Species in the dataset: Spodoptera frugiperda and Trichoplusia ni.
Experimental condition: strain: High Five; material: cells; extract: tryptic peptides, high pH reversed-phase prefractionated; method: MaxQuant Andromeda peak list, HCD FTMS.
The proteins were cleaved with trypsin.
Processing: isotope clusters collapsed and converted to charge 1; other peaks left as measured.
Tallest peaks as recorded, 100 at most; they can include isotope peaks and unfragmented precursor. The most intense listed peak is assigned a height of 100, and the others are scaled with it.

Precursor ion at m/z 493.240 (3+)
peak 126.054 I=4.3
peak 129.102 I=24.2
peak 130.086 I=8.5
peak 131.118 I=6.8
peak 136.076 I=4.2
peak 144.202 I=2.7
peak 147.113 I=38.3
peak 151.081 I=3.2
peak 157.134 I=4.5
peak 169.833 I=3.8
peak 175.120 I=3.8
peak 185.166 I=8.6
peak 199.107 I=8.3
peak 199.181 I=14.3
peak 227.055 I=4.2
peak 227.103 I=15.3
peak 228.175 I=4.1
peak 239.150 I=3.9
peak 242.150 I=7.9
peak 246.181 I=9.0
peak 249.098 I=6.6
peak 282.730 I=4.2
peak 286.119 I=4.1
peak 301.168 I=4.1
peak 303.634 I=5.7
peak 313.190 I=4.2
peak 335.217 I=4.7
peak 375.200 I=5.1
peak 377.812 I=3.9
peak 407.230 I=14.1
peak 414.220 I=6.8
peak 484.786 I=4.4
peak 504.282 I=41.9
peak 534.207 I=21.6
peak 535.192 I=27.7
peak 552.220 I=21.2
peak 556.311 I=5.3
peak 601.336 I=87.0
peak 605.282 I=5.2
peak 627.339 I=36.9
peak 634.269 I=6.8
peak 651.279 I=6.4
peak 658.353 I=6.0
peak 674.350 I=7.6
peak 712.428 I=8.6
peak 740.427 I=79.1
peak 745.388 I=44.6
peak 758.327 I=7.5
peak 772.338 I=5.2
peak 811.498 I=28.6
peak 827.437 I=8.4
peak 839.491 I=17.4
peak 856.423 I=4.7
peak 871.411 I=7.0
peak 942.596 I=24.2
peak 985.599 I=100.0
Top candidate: QHGDNVPEPPPYK
Estimated confidence: near certain
Intensity explained: 37%
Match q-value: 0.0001
Matched peaks:
y1-H2O 129.102
y1-NH3 130.086
immonium Y 136.076
y1 147.113
b2-NH3 249.098
y5++ 301.168
y3 407.230
y7++ 414.220
y4 504.282
b5-H2O 534.207
b5-NH3 535.192
b5 552.220
y5 601.336
y7 827.437